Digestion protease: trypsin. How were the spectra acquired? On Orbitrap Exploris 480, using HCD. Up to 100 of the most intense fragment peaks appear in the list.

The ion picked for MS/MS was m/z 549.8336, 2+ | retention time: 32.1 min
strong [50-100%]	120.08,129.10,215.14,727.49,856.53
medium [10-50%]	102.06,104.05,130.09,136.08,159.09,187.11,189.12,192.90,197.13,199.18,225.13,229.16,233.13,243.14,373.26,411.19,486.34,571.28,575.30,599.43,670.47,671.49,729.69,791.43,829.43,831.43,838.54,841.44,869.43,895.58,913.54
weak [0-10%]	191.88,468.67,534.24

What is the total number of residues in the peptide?
It has 10 residues.

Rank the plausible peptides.
ELEGALIRVV, high, 99%

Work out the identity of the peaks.
a1 102.06
a2 215.14
b2-H2O 225.13
b2 243.14
y3 373.26
b4-H2O 411.19
y4 486.34
y5 599.43
y6 670.47
y7 727.49
y8 856.53

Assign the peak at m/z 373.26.
The m/z 373.26 peak is y3, meaning the last 3 residues (RVV), charge 1+.